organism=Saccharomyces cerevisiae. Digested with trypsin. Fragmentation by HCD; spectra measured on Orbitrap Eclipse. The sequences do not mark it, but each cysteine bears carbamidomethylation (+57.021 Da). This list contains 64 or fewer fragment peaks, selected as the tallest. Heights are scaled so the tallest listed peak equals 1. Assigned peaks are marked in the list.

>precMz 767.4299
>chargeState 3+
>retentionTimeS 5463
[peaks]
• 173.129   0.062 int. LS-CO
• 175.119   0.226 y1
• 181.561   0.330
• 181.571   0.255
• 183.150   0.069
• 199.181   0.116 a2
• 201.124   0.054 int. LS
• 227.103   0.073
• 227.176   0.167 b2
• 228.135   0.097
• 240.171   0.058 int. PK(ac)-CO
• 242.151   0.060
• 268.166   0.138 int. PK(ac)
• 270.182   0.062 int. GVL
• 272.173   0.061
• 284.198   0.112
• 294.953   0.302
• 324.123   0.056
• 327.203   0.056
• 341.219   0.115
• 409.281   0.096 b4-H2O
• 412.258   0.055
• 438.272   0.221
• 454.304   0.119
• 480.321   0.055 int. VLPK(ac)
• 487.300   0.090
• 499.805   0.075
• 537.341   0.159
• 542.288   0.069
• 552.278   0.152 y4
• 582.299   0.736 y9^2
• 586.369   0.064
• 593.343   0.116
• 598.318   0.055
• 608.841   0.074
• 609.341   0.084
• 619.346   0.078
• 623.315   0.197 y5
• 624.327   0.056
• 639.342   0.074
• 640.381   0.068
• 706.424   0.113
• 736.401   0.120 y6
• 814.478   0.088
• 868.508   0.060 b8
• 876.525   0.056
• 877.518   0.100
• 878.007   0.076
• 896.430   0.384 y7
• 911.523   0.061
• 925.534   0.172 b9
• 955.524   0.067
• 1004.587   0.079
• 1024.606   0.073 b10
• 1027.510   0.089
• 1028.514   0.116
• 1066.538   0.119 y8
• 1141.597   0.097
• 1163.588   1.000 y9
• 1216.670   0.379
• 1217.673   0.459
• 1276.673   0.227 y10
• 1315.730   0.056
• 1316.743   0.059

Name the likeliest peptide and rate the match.
LLLSLAEQGVLPK(ac)CLAYVDR (0.99)

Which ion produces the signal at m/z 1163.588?
The peak at m/z 1163.588 is the ion y9, which here means the last 9 residues (PKCLAYVDR), charge 1+.